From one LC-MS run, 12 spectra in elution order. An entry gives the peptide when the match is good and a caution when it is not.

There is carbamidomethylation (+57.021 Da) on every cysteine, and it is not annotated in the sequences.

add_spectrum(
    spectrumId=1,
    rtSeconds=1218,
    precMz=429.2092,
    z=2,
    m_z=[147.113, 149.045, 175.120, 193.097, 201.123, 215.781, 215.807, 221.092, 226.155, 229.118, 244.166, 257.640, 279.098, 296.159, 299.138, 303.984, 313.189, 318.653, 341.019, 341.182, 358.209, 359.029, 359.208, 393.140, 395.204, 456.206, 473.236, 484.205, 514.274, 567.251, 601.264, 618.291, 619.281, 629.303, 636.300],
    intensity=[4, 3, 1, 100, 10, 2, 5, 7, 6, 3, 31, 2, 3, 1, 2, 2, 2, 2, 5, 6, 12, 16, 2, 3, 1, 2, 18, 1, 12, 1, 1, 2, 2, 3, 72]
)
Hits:
- DLDPNAGR, 0.90
Fragment annotation:
y(1): 175.120
a(2): 201.123
b(2): 229.118
y(5)^2: 257.640
y(5): 514.274
y(6): 629.303

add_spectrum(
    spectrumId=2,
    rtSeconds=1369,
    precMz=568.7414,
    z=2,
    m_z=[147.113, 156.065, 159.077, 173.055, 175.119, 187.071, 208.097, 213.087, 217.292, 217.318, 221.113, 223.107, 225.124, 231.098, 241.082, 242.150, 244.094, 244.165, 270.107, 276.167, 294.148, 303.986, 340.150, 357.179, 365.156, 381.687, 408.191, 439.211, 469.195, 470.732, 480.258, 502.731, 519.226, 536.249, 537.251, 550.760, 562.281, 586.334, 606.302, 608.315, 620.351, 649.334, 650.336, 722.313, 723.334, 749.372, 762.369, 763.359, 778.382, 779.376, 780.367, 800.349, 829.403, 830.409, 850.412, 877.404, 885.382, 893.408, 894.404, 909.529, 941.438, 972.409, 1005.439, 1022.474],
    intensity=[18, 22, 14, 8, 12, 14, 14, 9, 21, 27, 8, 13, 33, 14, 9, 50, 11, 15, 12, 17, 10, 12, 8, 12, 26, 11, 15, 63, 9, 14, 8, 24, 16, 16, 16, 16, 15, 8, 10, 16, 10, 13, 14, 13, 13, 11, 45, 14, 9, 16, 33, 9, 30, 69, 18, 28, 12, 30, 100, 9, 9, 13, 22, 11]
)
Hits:
- DGSDPYEEPK, 0.90
Fragment annotation:
y(1): 147.113
b(2): 173.055
y(2): 244.165
y(6)^2: 381.687
y(6): 762.369
y(7): 877.404

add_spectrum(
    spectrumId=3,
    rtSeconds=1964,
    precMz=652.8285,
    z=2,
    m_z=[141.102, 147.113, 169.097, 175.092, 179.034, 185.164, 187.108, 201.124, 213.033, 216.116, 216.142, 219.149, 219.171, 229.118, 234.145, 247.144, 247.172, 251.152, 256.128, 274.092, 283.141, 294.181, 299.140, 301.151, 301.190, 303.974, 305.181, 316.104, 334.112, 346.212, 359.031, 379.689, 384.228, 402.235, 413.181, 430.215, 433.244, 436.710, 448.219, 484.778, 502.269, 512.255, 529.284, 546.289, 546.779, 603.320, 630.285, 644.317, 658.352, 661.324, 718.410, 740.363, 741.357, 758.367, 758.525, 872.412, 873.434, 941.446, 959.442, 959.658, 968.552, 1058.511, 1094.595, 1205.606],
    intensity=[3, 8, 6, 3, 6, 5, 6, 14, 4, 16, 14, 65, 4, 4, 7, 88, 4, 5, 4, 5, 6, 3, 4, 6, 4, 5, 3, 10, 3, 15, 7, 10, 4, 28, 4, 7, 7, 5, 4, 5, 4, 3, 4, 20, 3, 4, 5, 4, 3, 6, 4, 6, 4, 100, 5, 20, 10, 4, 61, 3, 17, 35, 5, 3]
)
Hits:
- VFVSNPDGSPASK, 0.99
Fragment annotation:
internal-PA-CO: 141.102
y(1): 147.113
internal-PA: 169.097
internal-VS: 187.108
a(2): 219.149
y(2): 234.145
b(2): 247.144
internal-SPA: 256.128
internal-VSN-H2O: 283.141
internal-VSN: 301.151
y(3): 305.181
b(3): 346.212
y(8)^2: 379.689
y(4)-H2O: 384.228
y(4): 402.235
b(4): 433.244
y(9)^2: 436.710
internal-FVSN: 448.219
y(6): 546.289
precursor-NH3^2: 644.317
y(8)-H2O: 740.363
b(7)-H2O: 741.357
y(8): 758.367
y(9): 872.412
y(10): 959.442
y(11): 1058.511

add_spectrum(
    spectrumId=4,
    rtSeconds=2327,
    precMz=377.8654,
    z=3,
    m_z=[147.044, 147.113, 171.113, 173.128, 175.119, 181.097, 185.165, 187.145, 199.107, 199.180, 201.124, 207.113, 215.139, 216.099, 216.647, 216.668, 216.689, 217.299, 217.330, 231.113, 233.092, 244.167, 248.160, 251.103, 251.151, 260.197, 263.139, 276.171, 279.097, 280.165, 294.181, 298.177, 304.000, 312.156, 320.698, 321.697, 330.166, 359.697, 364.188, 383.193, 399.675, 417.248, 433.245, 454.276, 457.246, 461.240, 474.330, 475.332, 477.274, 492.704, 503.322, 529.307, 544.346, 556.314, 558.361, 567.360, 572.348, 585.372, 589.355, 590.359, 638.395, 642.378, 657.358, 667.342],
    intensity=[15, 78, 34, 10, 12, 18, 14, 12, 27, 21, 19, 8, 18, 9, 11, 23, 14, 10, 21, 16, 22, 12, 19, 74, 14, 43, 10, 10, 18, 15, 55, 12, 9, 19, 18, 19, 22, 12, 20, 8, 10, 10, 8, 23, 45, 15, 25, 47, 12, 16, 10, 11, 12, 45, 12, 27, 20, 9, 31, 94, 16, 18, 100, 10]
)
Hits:
- DYNTALGLHK, 0.95
Fragment annotation:
y(1): 147.113
a(2): 251.103
b(2): 279.097
y(4): 454.276
y(5): 567.360
y(6): 638.395

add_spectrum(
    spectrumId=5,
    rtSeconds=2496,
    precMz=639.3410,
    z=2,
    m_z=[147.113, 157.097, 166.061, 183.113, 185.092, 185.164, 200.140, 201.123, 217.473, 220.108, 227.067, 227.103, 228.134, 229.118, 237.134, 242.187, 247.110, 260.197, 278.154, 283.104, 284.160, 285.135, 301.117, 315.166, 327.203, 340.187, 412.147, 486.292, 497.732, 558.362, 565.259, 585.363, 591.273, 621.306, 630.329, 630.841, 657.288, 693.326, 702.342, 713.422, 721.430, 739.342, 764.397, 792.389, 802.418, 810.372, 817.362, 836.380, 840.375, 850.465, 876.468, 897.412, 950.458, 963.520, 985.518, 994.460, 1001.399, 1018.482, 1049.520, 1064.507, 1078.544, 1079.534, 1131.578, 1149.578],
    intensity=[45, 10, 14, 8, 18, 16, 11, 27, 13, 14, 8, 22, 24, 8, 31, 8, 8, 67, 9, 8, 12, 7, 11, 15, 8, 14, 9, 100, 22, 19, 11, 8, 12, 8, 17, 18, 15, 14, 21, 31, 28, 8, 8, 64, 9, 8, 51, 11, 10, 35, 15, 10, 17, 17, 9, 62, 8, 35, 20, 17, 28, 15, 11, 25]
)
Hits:
- KADSYGAVPELK, 0.99
Fragment annotation:
y(1): 147.113
b(2)-NH3: 183.113
b(2): 200.140
internal-PE: 227.103
internal-GAV: 228.134
y(2)-H2O: 242.187
y(2): 260.197
b(3): 315.166
internal-PEL: 340.187
y(4): 486.292
b(5): 565.259
y(5): 585.363
precursor-H2O^2: 630.329
b(7): 693.326
y(7): 713.422
a(8): 764.397
b(8): 792.389
y(9): 963.520
b(10): 1018.482
y(10): 1078.544
b(11): 1131.578
y(11): 1149.578

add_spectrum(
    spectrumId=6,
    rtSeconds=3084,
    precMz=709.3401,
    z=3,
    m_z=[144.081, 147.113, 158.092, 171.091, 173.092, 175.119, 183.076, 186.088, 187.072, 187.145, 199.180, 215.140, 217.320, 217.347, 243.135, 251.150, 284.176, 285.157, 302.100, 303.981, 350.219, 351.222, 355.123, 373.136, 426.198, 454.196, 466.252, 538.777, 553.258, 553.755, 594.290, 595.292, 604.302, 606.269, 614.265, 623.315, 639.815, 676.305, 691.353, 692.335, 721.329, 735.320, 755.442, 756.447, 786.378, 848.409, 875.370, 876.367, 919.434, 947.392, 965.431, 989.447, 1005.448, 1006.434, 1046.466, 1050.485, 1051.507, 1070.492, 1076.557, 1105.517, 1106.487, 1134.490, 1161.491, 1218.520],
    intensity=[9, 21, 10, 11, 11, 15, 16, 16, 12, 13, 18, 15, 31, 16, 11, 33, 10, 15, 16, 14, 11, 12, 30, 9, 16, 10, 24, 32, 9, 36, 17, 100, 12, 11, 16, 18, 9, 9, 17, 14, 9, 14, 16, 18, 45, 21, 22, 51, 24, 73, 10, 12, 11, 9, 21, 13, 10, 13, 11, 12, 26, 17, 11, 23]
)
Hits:
- TLSHHASTLQMALEDSEQK, 0.90
Fragment annotation:
y(1): 147.113
a(2): 187.145
b(2): 215.140
b(10)^2: 538.777
b(11)-H2O^2: 595.292
b(11)^2: 604.302
y(5): 606.269
b(12)^2: 639.815
y(6): 735.320
y(7): 848.409
y(8): 919.434
y(9): 1050.485
b(10): 1076.557
y(10)-NH3: 1161.491

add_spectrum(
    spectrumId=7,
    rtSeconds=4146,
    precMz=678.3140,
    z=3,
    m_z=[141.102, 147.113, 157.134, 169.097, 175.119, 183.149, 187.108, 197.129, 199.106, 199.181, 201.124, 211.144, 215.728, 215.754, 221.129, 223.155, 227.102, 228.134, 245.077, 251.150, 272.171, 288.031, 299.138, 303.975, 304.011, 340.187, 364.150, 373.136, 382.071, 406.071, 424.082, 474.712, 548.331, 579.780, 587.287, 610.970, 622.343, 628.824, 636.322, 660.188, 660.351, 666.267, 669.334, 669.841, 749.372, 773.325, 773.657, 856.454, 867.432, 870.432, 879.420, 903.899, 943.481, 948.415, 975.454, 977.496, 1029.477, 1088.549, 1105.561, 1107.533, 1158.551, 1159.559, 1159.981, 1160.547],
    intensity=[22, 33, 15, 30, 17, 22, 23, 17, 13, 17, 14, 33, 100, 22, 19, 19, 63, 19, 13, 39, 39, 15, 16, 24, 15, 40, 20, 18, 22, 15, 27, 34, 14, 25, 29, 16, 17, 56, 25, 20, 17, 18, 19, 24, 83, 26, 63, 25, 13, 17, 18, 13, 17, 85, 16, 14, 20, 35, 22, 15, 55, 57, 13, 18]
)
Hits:
- GAEDYPELPIPHSYSSDR, 0.90
Fragment annotation:
y(1): 175.119
internal-PEL: 340.187
b(4): 373.136
y(8)^2: 474.712
y(10)^2: 579.780
y(11)^2: 636.322
y(13)^2: 749.372
y(8): 948.415
y(10): 1158.551
y(10) isotope: 1159.559

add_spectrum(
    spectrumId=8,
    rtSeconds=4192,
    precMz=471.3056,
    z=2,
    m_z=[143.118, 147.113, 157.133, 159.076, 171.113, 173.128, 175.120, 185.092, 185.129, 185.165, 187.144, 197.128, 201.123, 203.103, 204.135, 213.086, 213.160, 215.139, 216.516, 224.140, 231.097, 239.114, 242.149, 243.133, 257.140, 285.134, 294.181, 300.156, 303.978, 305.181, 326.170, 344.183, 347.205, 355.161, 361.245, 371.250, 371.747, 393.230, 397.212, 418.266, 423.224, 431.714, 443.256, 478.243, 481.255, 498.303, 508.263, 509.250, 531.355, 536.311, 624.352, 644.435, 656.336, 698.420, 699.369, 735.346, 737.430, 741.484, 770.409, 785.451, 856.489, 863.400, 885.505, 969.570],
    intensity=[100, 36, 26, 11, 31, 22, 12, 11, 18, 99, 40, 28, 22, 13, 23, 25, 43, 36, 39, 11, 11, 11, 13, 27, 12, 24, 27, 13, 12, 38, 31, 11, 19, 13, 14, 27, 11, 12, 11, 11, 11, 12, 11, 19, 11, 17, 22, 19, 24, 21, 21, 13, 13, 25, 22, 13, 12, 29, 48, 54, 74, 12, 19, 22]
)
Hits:
- VTPLGLTLK, 0.90
Fragment annotation:
y(1): 147.113
a(2): 173.128
b(2): 201.123
y(3): 361.245
y(7)^2: 371.250
y(5): 531.355
y(6): 644.435
y(7): 741.484

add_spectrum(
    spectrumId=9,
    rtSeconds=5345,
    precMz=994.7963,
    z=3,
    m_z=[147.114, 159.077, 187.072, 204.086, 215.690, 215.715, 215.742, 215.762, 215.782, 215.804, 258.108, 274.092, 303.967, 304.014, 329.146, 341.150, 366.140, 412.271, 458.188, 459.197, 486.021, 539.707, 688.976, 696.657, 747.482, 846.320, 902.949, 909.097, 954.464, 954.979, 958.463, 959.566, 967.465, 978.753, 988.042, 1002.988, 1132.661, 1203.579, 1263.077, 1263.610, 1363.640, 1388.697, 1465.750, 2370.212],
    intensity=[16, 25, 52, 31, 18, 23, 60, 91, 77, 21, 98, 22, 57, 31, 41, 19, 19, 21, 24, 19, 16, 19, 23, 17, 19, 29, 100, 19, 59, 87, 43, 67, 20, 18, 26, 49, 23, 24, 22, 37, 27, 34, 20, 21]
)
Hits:
- DAAAEYDELAEPQDFQDDPDIIAFRK, 0.90
Fragment annotation:
y(1): 147.114
a(2): 159.077
b(2): 187.072
b(3): 258.108
b(4): 329.146
b(5): 458.188
y(6): 747.482
y(15)^2: 902.949
y(23)^3: 909.097
y(16)-H2O^2: 958.463
y(8): 959.566
y(16)^2: 967.465
y(17)^2: 1002.988

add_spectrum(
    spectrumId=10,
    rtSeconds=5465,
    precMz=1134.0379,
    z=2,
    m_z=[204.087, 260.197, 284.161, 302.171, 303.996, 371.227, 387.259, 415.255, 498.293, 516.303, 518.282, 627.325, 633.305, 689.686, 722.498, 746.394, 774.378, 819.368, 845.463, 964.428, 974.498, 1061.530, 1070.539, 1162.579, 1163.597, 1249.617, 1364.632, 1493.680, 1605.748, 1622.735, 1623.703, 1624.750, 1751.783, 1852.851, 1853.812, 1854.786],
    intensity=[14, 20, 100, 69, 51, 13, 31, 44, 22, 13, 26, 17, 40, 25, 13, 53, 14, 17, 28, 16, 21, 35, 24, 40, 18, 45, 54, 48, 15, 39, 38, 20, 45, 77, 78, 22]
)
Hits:
- TSLITEEEDSTSEVLDEELK, 0.99
Fragment annotation:
y(2): 260.197
b(3)-H2O: 284.161
b(3): 302.171
y(3)-H2O: 371.227
a(4): 387.259
b(4): 415.255
b(5)-H2O: 498.293
b(5): 516.303
y(4): 518.282
b(6)-H2O: 627.325
y(5): 633.305
y(6): 746.394
b(7): 774.378
y(7): 845.463
y(8): 974.498
y(9): 1061.530
y(10): 1162.579
y(11): 1249.617
y(12): 1364.632
y(13): 1493.680
y(14): 1622.735
y(15): 1751.783
y(16): 1852.851

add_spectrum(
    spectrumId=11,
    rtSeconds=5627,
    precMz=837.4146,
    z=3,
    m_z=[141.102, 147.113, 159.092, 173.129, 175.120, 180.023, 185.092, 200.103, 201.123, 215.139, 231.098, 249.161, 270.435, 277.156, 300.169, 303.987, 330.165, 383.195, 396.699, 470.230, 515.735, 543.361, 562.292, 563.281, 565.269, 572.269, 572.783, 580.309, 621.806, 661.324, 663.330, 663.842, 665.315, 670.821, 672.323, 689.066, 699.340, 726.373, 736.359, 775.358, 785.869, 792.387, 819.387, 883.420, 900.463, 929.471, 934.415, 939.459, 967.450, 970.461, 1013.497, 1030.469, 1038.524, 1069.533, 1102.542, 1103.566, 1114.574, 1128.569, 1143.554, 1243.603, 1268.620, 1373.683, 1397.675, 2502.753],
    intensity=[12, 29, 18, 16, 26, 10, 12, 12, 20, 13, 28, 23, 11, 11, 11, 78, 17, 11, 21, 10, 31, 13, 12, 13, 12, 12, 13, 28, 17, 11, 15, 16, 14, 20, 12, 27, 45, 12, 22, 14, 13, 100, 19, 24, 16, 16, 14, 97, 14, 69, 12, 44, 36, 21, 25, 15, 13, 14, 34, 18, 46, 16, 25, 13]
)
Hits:
- LTAQEACAQGLVTEVFPDGTFQK, 0.90
Fragment annotation:
y(1): 147.113
b(2): 215.139
internal-VTE: 330.165
y(7)^2: 396.699
y(8)^2: 470.230
y(5)-H2O: 562.292
y(5)-NH3: 563.281
y(5): 580.309
y(7)-NH3: 775.358
y(7): 792.387
y(8): 939.459
b(10): 1030.469
y(9): 1038.524
b(11): 1143.554
y(11): 1268.620
Likely interfering peptide: LYGPSSVSFAEDFVR, 2+, precursor 837.41. Ions: y(1) 175.120, b(2) 277.156, y(6) 736.359, y(8) 970.461, y(9) 1069.533, y(11) 1243.603, y(13) 1397.675

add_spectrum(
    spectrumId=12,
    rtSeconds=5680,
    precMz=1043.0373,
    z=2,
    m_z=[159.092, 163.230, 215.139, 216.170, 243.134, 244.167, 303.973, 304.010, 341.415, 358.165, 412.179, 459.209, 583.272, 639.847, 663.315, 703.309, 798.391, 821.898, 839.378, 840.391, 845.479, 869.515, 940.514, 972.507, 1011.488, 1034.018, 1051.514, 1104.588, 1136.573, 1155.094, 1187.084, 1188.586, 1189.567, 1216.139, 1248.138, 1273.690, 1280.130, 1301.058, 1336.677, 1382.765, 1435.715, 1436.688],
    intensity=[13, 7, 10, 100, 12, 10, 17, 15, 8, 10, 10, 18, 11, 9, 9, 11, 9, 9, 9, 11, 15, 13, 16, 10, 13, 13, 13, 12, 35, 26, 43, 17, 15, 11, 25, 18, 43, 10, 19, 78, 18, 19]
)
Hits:
- FSNPDAAPVSTEPAWLALAK, 0.60
Fragment annotation:
imm. W: 159.092
b(7): 703.309
y(8): 869.515
precursor-H2O^2: 1034.018
y(13): 1382.765

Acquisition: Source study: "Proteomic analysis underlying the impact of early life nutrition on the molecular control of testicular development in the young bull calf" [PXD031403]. The sample originates from Bos taurus. Sample details: material: testes parenchyma. Peptides were produced with trypsin as the protease. Spectra were acquired by HCD fragmentation; the instrument was Q Exactive.